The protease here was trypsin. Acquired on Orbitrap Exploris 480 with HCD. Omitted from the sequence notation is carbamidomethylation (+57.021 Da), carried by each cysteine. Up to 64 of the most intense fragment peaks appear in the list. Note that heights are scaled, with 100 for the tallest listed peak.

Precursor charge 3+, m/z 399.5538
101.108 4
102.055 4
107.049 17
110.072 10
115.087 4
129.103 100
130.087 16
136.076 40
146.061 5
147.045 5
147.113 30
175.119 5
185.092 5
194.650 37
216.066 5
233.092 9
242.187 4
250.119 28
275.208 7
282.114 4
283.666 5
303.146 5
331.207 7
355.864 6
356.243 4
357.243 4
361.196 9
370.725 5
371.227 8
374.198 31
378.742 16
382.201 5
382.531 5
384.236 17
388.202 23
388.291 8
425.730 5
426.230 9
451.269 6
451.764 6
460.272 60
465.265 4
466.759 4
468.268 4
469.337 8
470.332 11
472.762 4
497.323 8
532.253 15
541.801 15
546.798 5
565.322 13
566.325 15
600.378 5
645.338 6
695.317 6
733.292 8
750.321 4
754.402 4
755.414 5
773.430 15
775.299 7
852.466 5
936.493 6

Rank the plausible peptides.
NYYRPDLKK, 0.99

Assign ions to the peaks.
- Imm-K, 101.108
- y1-H2O, 129.103
- y1-NH3, 130.087
- Imm-Y, 136.076
- y1, 147.113
- y3^2, 194.650
- a2, 250.119
- y2, 275.208
- y6^2, 378.742
- y3, 388.291
- y7-H2O^2, 451.269
- y7-NH3^2, 451.764
- y7^2, 460.272
- internal-YRPD, 532.253
- y8^2, 541.801
- y5, 600.378
Likely co-fragmented peptide: RGVAIKDPSTPHGVR [z=4] - y1 175.119, y3 331.207, b4 384.236, y4 468.268, b5 497.323, y5 565.322